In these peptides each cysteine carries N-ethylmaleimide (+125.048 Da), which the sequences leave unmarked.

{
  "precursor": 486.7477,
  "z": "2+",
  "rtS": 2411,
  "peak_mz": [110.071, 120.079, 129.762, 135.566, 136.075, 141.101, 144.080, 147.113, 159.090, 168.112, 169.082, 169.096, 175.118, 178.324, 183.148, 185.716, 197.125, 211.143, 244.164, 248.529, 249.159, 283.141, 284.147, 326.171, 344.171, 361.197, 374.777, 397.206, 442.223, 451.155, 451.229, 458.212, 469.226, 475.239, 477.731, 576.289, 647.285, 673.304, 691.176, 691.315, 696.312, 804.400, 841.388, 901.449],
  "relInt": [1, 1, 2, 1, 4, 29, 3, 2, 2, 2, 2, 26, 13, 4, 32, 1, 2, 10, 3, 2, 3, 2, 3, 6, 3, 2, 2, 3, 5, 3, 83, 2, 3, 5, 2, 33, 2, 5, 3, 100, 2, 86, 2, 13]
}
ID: APIDTNWR - 99%
PTMs: none | Calculated monoisotopic mass: 971.4825 Da | Precursor error: -1.7 ppm | Matched intensity: 89% | Observed mass: 971.481 Da
Fragment assignments: 141.101 is a2; 159.090 is imm W; 169.096 is b2; 175.118 is y1; 183.148 is PI-CO internal; 211.143 is PI internal; 326.171 is PID internal; 344.171 is y2-NH3; 361.197 is y2; 397.206 is b4; 442.223 is y7-H2O++; 451.229 is y7++; 458.212 is y3-NH3; 475.239 is y3; 576.289 is y4; 673.304 is y5-H2O; 691.315 is y5; 804.400 is y6; 901.449 is y7

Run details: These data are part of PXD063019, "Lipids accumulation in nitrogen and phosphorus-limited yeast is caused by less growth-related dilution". The study covers Yarrowia lipolytica and Rhodotorula toruloides. Sample details: strain: IFO0880; material: cells; method: label-free data-dependent acquisition, Orbitrap Fusion Lumos. Protease: trypsin. For these spectra the fragmentation method was HCD.